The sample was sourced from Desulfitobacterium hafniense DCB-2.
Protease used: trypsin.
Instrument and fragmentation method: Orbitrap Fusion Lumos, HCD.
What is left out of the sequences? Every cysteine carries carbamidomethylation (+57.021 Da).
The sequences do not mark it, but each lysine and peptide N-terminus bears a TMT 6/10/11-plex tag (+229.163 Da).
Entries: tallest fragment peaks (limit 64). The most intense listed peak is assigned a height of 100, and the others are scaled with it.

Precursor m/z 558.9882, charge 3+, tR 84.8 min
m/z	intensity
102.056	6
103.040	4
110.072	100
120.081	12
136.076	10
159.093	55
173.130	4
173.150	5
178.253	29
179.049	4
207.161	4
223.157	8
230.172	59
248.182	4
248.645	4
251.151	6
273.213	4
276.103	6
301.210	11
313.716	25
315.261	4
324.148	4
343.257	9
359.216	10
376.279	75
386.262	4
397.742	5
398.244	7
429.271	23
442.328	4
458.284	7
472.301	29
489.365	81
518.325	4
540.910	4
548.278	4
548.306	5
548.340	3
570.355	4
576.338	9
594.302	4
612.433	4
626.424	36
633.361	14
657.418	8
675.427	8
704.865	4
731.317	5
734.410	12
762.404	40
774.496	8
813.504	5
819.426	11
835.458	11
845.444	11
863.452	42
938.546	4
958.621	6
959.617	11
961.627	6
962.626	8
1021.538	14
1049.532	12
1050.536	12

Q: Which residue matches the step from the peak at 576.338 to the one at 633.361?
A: The residue mass of glycine (G) is 57.021, which matches the gap of 57.023.

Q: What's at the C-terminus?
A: Residue: lysine (K).

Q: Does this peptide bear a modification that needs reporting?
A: No, nothing to report.

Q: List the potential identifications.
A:
- AQFGETWHLK (99%)

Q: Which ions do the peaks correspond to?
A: 102.06 [E immonium] | 110.07 [H immonium] | 120.08 [F immonium] | 159.09 [W immonium] | 223.16 [int HL-CO] | 230.17 [cleaved tag] | 251.15 [int HL] | 273.21 [a1] | 301.21 [b1] | 313.72 [y3²⁺] | 324.15 [int WH] | 376.28 [y1] | 398.24 [y4-NH3²⁺] | 429.27 [b2] | 489.37 [y2] | 548.34 [a3] | 576.34 [b3] | 626.42 [y3] | 633.36 [b4] | 734.41 [a5] | 762.40 [b5] | 835.46 [a6] | 845.44 [b6-H2O] | 863.45 [b6] | 1021.54 [a7] | 1049.53 [b7] | 1050.54 [b7 isotope]

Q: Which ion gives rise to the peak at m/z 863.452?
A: m/z 863.452: b6, the first 6 residues (AQFGET), charge 1+.